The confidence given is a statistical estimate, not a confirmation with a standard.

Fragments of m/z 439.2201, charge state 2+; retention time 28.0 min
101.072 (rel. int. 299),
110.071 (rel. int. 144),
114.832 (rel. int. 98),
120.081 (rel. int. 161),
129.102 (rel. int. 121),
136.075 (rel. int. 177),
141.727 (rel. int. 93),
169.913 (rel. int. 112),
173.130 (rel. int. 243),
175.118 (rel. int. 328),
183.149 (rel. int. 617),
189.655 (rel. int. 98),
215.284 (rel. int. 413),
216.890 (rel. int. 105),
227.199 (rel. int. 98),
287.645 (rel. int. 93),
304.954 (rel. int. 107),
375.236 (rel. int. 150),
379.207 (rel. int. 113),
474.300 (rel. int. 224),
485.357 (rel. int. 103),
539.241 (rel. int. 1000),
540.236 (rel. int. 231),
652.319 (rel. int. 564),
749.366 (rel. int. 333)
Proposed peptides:
1. GAPLC[Carbamidomethyl]GFR: high
Elemental formula: C38H60N12O10S
Precursor mass error: -2.2 ppm
Bond coverage: 5 of 7
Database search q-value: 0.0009
Source protein: NADH-quinone oxidoreductase subunit E (nuoE, P9WIV5)
Position in protein: 198-205
Protein's organism: Mycobacterium tuberculosis
Residues the ladder does not order: G1-A2, G6-F7
Ion assignments: 539.241: y4 | 652.319: y5 | 749.366: y6 | 175.118: y1 | 101.072: a2 | 120.081: imm. F | 379.207: y3

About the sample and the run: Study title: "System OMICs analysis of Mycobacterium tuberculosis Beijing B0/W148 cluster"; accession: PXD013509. The specimen is from Mycobacterium tuberculosis. Sample details: material: cells; medium: Middlebrook 7H9 with OADC; extract: whole-cell lysate, in-gel trypsin digest. The peptides result from digestion with trypsin. The peptides were measured on Q Exactive.